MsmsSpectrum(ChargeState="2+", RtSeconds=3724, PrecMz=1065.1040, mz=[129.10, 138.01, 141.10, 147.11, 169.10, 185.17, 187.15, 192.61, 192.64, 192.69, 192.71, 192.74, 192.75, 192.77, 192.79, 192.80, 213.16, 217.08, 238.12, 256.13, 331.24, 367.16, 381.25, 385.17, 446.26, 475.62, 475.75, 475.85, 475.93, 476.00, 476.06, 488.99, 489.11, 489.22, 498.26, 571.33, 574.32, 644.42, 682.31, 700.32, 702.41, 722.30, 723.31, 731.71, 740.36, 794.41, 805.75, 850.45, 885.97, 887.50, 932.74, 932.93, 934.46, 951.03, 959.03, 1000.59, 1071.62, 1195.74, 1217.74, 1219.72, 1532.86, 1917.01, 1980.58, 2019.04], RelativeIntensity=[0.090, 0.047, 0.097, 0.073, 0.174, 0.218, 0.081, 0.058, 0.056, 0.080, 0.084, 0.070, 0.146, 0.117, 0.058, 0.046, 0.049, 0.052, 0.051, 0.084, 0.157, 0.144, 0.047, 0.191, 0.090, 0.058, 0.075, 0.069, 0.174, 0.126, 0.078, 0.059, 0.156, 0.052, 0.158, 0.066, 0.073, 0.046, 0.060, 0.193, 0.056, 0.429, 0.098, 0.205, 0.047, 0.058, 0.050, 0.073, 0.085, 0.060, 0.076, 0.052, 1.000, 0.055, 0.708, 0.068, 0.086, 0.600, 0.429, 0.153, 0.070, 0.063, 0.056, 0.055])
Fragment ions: 147.11 [y1] | 331.24 [y3] | 446.26 [y4] | 574.32 [y5] | 702.41 [y6] | 1195.74 [y11] | 1532.86 [y14] | 959.03 [y18 2+] | 213.16 [b2] | 381.25 [b4] | 934.46 [b9] | 129.10 [y1-H2O] | 185.17 [a2] | 238.12 [int(PAS-H2O)] | 256.13 [int(PAS)] | 385.17 [int(PASE)] | 498.26 [int(PASEL)]
Likeliest peptide: VLPASELSDPGLLLKQDLAK plus a sodium ion in place of a proton (+21.982 Da), site not determined, weak, 40%
Observed mass: 2128.193 Da

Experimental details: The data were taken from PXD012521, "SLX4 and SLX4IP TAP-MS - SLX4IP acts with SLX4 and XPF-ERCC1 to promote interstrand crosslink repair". The sample analysed here came from Homo sapiens. The sample: strain: HEK293T; material: cells; genotype: stable expression of C-terminal SFB-tagged SLX4IP; treatment: untreated; extract: tandem affinity purification (streptavidin and S-protein beads). Protein cleavage by trypsin. Mass spectrometer Q Exactive, fragmentation HCD.